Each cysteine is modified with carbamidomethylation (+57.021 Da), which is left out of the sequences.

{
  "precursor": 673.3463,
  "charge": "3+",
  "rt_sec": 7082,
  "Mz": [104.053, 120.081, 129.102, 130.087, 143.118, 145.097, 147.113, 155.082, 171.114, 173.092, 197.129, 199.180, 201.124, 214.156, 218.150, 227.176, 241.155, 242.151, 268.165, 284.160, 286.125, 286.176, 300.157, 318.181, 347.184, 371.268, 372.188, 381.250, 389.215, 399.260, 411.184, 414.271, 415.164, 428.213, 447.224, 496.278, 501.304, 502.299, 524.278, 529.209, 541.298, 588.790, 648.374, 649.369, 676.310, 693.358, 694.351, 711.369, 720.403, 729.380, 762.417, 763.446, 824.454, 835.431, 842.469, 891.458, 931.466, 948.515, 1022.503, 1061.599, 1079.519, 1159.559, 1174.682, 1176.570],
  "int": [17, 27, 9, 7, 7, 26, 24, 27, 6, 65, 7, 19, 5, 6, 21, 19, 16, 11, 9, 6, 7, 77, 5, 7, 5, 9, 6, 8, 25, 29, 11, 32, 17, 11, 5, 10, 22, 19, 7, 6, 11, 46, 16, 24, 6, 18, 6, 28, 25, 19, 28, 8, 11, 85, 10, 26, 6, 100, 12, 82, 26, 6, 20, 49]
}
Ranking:
1) QLADITSLPGMENFSPVAK: 99%
PTMs: none; Calculated monoisotopic mass: 2017.0190 Da; Matched intensity: 41%; Bond coverage: 14 of 18
Labelled peaks: y11 (1176.57), y11²⁺ (588.79), y4 (414.27), b7-H2O (711.37), y7 (762.42), imm. F (120.08), y10 (1079.52), y8 (891.46), y1 (147.11), y5 (501.30), y2 (218.15), b7 (729.38), imm. M (104.05), PGME internal (415.16), y6 (648.37), y9 (1022.50), b2 (242.15), b8-H2O (824.45), b4 (428.21), b5 (541.30), b4-NH3 (411.18), b8 (842.47), LPG internal (268.17), y1-H2O (129.10), y1-NH3 (130.09), b5-NH3 (524.28), a2 (214.16), PGMEN internal (529.21), SPV internal (284.16), y11-NH3 (1159.56), y2-NH3 (201.12), LAD internal (300.16)
Probable second peptide in the scan: TAILLDAFLNQK, charge 2, m/z 673.89; its peaks: b2 (173.09), b3 (286.18), y3 (389.22), b4 (399.26), y4 (502.30), y5 (649.37), y6 (720.40), y7 (835.43), y8 (948.52), y9 (1061.60), y10 (1174.68)

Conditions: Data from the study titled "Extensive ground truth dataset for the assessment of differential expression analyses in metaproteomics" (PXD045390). Proteolysis: trypsin. Spectra from Orbitrap Exploris 480, fragmentation method HCD.